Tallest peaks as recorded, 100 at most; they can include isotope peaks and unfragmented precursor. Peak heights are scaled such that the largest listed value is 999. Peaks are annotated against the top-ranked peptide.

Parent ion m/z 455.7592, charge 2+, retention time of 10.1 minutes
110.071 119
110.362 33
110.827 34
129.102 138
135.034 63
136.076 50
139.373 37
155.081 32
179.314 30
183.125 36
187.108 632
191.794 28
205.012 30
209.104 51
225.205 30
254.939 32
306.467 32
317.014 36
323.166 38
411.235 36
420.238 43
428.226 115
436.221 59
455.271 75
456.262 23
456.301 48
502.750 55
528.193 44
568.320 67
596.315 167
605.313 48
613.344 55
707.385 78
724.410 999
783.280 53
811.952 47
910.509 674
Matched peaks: 187.108 -> b_2 +VS, 568.320 -> b_6, 724.410 -> b_7 +R, 411.235 -> b_8++ +P, 707.385 -> b_7-NH3, 910.509 -> p, 155.081 -> int. PG
First choice: VSQPGVRPA
Confidence: 0.50
Other contenders: KIYYRPA (confidence 0.20); something unlisted (confidence 0.30)
The evidence is split between these peptides.

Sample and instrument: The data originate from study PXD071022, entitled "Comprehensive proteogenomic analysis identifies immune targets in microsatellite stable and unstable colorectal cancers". Source species: Homo sapiens. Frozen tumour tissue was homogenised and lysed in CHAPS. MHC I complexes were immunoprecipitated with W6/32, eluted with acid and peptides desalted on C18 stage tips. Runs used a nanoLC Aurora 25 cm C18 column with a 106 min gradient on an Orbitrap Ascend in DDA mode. Sample details: material: primary tumor tissue (colon); clinical group: colorectal adenocarcinoma; extract: HLA class I peptides (W6/32 immunoprecipitation). No digest: the peptides were measured without adding a protease. Mass spectrometer: Orbitrap Ascend.